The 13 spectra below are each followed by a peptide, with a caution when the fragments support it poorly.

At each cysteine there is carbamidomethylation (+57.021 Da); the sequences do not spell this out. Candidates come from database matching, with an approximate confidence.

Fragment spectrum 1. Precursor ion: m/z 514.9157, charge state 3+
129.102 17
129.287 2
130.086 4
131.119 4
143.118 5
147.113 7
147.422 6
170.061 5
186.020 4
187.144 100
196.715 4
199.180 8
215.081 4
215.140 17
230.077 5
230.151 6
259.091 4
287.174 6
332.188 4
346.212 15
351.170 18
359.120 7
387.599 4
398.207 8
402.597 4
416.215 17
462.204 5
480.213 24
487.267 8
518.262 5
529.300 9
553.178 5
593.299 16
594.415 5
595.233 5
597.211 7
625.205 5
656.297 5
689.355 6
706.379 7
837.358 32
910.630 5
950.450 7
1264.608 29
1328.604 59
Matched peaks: 187.144 a(2) | 1328.604 y(11) | 837.358 b(7) | 1264.608 y(11)-CH4SO | 480.213 y(4) | 351.170 y(3) | 215.140 b(2) | 416.215 y(4)-CH4SO | 129.102 y(1)-H2O | 593.299 y(5) | 529.300 y(5)-CH4SO | 147.113 y(1) | 950.450 b(8) | 706.379 y(6) | 230.151 y(2)-CH4SO | 689.355 y(6)-NH3 | 287.174 y(3)-CH4SO | 595.233 b(5) | 656.297 y(11)-NH3^2 | 462.204 y(4)-H2O | 130.086 y(1)-NH3
Best candidate: TLNDELEIIEGM[Oxidation]K with a sodium ion in place of a proton (+21.982 Da); the site is not settled (0.90)
Measured neutral mass: 1541.725 Da

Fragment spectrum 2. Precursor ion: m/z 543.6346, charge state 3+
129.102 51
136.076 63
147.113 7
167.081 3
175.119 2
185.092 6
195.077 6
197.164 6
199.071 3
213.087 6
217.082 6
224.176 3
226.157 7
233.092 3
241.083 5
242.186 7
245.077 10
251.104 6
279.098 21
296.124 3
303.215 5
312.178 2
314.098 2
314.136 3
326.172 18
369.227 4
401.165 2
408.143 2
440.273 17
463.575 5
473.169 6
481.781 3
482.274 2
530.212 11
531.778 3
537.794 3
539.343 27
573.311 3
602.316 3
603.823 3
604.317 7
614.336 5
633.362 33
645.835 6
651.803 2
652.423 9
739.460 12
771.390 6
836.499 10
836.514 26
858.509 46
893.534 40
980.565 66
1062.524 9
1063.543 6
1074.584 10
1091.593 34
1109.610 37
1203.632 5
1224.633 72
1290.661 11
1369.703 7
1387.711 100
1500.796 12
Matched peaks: 1387.711 y(12) | 136.076 immonium Y | 129.102 y(1)-H2O | 858.509 y(7) | 633.362 y(5) | 1500.796 y(13) | 1290.661 y(11) | 530.212 internal PSESE | 1074.584 y(9) | 1369.703 y(12)-H2O | 242.186 b(2) | 147.113 y(1) | 645.835 y(11)^2 | 771.390 b(7) | 1203.632 y(10) | 296.124 internal PSE-H2O | 224.176 b(2)-H2O | 602.316 y(10)^2 | 314.136 internal PSE | 537.794 y(9)^2 | 603.823 b(11)^2 | 401.165 internal PSES
Best candidate: KLPSESEPKP[Oxidation]PLYK (0.30); alternatively KLPSESEPKPP[Oxidation]LYK (0.30); alternatively something else (0.40)
The doubt is over which residue is modified.
Measured neutral mass: 1627.882 Da

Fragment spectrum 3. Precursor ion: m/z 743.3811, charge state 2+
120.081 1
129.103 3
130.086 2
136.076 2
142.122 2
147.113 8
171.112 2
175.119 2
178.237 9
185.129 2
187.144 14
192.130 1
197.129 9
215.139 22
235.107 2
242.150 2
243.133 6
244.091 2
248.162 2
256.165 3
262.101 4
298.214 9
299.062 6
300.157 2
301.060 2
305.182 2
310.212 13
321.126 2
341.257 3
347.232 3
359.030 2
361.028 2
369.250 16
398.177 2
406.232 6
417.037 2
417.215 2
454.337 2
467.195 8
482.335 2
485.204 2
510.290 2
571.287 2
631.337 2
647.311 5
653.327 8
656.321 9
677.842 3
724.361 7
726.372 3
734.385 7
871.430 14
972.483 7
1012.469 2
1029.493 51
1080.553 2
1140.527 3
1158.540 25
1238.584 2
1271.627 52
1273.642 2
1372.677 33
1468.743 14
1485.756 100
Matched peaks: no ion series assigned
Best candidate: no peptide assigned
Measured neutral mass: 1484.748 Da

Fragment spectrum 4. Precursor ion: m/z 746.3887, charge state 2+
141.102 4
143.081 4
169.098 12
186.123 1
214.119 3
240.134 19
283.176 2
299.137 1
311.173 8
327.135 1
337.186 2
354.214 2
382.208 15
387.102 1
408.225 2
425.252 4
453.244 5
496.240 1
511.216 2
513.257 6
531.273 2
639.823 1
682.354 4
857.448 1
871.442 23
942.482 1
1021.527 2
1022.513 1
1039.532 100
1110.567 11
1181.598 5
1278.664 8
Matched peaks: 1039.532 y(10) | 871.442 y(8) | 240.134 internal AAP | 382.208 b(5) | 169.098 internal AP | 1110.567 y(11) | 311.173 b(4) | 1278.664 y(13) | 513.257 y(4)-H2O | 1181.598 y(12) | 453.244 b(6) | 141.102 internal AP-CO | 143.081 b(2) | 425.252 a(6) | 214.119 b(3) | 408.225 internal PAAPA | 337.186 internal PAAP | 283.176 a(4) | 354.214 a(5) | 1021.527 y(10)-H2O | 531.273 y(4) | 942.482 y(9) | 1022.513 y(10)-NH3 | 639.823 y(13)^2 | 186.123 a(3)
Best candidate: AAAPAAPAPTAAW[Oxidation]GPR (0.65); alternatively AAAPAAPAPTAAWGP[Oxidation]R (0.10); alternatively something else (0.25)
The doubt is over which residue is modified.
Measured neutral mass: 1490.763 Da

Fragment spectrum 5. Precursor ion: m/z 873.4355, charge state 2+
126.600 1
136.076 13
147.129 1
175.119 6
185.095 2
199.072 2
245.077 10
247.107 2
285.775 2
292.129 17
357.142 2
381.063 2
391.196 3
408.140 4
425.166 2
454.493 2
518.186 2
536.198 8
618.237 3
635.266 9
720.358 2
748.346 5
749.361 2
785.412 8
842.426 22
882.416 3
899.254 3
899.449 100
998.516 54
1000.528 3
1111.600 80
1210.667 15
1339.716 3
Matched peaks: 899.449 y(8) | 1111.600 y(10) | 998.516 y(9) | 842.426 y(7) | 292.129 internal YQ | 1210.667 y(11) | 136.076 immonium Y | 245.077 b(2) | 635.266 b(5) | 785.412 y(6) | 536.198 b(4) | 175.119 y(1) | 748.346 b(6) | 408.140 b(3) | 882.416 y(8)-NH3 | 391.196 internal YQV | 618.237 b(5)-NH3 | 518.186 b(4)-H2O | 720.358 a(6)
Best candidate: N[Deamidated]EYQVLVGGPNNWVR (0.98)
Formula: C78H116N22O24
Theoretical neutral mass: 1744.8533 Da
Bond coverage: 9 of 14
Measured neutral mass: 1744.856 Da
Order not fixed by the main ion series: N1-E2, P10-V14

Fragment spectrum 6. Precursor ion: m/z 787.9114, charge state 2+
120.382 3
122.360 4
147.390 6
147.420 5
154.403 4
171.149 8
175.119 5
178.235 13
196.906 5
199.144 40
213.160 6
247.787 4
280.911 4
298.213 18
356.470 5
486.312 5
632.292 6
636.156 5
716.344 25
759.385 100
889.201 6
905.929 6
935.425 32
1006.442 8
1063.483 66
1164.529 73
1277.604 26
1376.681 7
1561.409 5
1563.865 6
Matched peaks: 1164.529 y(10) | 1063.483 y(9) | 199.144 b(2) | 935.425 y(7) | 1277.604 y(11) | 298.213 b(3) | 1006.442 y(8) | 171.149 a(2) | 1376.681 y(12) | 213.160 internal VL | 632.292 y(5) | 175.119 y(1)
Best candidate: VVVLTGATW[Oxidation]AEQER (0.70); alternatively something else (0.30)
Measured neutral mass: 1573.808 Da

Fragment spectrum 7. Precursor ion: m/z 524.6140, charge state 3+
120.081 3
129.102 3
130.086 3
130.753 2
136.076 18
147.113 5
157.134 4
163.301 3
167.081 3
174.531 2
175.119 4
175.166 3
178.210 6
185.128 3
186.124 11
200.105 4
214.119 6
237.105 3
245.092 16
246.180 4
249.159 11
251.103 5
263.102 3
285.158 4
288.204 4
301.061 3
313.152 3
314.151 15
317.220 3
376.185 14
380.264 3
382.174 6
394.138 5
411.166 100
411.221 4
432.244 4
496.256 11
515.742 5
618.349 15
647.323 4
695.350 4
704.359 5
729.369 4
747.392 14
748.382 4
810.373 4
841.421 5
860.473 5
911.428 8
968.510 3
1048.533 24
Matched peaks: 618.349 y(6) | 747.392 y(7) | 186.124 a(2) | 214.119 b(2) | 147.113 y(1) | 860.473 y(8) | 729.369 y(7)-H2O | 432.244 y(4) | 285.158 b(3) | 246.180 y(2) | 317.220 y(3) | 130.086 y(1)-NH3 | 129.102 y(1)-H2O
Best candidate: NVALADQIESVN[Deamidated]AVK (0.98)
Formula: C67H114N18O25
Theoretical neutral mass: 1570.8203 Da
Bond coverage: 9 of 14
Measured neutral mass: 1570.820 Da
Order not fixed by the main ion series: N1-V2, L4-Q7, S10-V11

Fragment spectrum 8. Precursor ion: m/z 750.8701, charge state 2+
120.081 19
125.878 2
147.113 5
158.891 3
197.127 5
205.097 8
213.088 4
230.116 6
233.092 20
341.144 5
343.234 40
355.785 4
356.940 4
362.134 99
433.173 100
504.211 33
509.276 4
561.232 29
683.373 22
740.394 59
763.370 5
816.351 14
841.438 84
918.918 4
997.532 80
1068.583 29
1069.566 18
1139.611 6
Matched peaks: 433.173 b(4) | 362.134 b(3) | 841.438 y(9) | 997.532 y(11) | 740.394 y(8) | 343.234 y(3) | 504.211 b(5) | 1068.583 y(12) | 561.232 b(6) | 683.373 y(7) | 233.092 b(2) | 120.081 immonium F | 205.097 a(2) | 1139.611 y(13) | 197.127 internal PV | 341.144 internal PGGE | 147.113 y(1)
Best candidate: [Formyl]-GFEAAGVTGPGGEPVK (0.90)
Formula: C66H101N17O23
Theoretical neutral mass: 1499.7256 Da
Bond coverage: 10 of 15
Measured neutral mass: 1499.726 Da
Order not fixed by the main ion series: G1-F2, P10-E13, P14-V15

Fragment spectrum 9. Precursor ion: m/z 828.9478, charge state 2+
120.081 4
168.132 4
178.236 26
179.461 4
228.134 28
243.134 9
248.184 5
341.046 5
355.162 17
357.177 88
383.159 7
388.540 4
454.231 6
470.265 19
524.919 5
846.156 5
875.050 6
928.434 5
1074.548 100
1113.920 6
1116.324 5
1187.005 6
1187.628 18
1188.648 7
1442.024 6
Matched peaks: 1074.548 y(9) | 357.177 b(3) | 228.134 b(2) | 470.265 b(4) | 1187.628 y(10) | 243.134 internal IE
Best candidate: [Carbamyl]-AIEILPSLVCEEIK (0.40); alternatively something else (0.60)
Measured neutral mass: 1655.881 Da

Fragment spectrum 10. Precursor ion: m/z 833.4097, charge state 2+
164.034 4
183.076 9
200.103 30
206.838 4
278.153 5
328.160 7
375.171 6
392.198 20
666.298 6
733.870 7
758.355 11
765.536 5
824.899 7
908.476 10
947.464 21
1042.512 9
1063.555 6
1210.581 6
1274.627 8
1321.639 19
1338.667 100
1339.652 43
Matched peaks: 1338.667 y(12) | 200.103 b(2) | 392.198 y(3) | 1321.639 y(12)-NH3 | 758.355 y(7) | 908.476 b(8) | 183.076 b(2)-NH3 | 1042.512 y(9) | 1274.627 b(12) | 328.160 b(3) | 824.899 prec-NH3^2 | 733.870 y(13)^2 | 375.171 y(3)-NH3 | 278.153 y(2)
Best candidate: AQQPAQQRPGPN[Deamidated]NMK (0.90)
Formula: C68H112N24O23S
Theoretical neutral mass: 1664.8053 Da
Bond coverage: 6 of 14
Measured neutral mass: 1664.805 Da
Order not fixed by the main ion series: A1-Q2, P4-Q6, Q7-R8, P9-N12, M14-K15

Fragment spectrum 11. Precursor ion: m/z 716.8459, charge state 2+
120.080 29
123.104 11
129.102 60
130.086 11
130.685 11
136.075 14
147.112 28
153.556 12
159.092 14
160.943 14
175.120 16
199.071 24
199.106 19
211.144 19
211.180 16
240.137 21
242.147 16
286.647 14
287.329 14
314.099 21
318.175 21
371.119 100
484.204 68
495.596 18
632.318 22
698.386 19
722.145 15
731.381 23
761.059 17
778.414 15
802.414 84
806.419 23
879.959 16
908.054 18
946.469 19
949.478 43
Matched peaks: 371.119 b(4) | 802.414 y(7) | 484.204 b(5) | 129.102 y(1)-H2O | 949.478 y(8) | 120.080 immonium F | 147.112 y(1) | 199.071 b(2) | 731.381 y(6) | 632.318 y(5) | 314.099 b(3) | 318.175 y(3) | 159.092 immonium W | 130.086 y(1)-NH3
Best candidate: TN[Ammonia-loss]DGLFAVWQGNK (0.75); alternatively something else (0.25)
Measured neutral mass: 1431.677 Da

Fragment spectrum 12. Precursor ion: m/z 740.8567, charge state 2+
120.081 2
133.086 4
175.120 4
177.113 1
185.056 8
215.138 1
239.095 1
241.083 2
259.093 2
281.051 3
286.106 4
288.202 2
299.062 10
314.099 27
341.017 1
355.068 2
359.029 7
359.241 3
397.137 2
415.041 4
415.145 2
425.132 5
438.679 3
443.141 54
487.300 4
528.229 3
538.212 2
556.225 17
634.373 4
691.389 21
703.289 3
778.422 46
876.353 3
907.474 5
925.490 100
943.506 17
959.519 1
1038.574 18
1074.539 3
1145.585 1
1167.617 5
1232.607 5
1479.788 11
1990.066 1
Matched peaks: 925.490 y(8) | 443.141 b(4) | 778.422 y(7) | 314.099 b(3) | 691.389 y(6) | 1038.574 y(9) | 556.225 b(5) | 185.056 b(2) | 1167.617 y(10) | 907.474 y(8)-H2O | 425.132 b(4)-H2O | 175.120 y(1) | 634.373 y(5) | 487.300 y(4) | 286.106 a(3) | 528.229 a(5) | 359.241 y(3) | 703.289 b(6) | 288.202 y(2) | 241.083 internal EE-H2O | 120.081 immonium F | 538.212 b(5)-H2O | 259.093 internal EE | 415.145 a(4)
Best candidate: SN[Ammonia-loss]EEIFSGFQALR (0.75); alternatively something else (0.25)
Measured neutral mass: 1479.699 Da

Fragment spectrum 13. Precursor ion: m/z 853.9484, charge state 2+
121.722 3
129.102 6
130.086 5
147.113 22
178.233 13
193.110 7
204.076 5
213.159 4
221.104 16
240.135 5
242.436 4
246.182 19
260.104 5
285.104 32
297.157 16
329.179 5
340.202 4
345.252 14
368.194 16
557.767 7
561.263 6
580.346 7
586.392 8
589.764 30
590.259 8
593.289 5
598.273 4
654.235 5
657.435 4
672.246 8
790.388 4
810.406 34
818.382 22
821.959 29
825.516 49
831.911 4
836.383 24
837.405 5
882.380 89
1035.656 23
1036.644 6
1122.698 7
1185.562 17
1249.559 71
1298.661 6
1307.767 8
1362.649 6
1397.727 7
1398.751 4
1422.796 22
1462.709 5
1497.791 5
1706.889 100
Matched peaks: 1706.889 prec | 882.380 b(8) | 1249.559 b(13) | 825.516 y(9) | 285.104 b(2) | 589.764 b(12)^2 | 1035.656 y(11) | 818.382 b(8)-CH4SO | 1422.796 y(15) | 147.113 y(1) | 246.182 y(2) | 1185.562 b(13)-CH4SO | 368.194 internal PAAGA | 297.157 internal PAAG | 221.104 b(2)-CH4SO | 345.252 y(3) | 672.246 b(6) | 1307.767 y(14) | 586.392 y(6) | 1122.698 y(12) | 1397.727 b(15)-CH4SO | 129.102 y(1)-H2O | 561.263 b(11)^2 | 1362.649 b(14) | 654.235 b(6)-H2O | 130.086 y(1)-NH3 | 240.135 internal PAA | 657.435 y(7) | 213.159 internal IV
Best candidate: HM[Oxidation]N[Deamidated]GQSPIPAAGAIVVK (0.95)
Formula: C74H123N21O23S
Theoretical neutral mass: 1705.8821 Da
Bond coverage: 12 of 16
Measured neutral mass: 1705.882 Da
Order not fixed by the main ion series: H1-M2, G4-Q5, P7-I8, P9-A10

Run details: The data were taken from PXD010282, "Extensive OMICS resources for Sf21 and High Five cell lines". Organisms in this study: Spodoptera frugiperda and Trichoplusia ni. Proteolytic enzyme: trypsin. Multiply charged fragments may be listed at their singly charged m/z, since the data were charge-deconvoluted.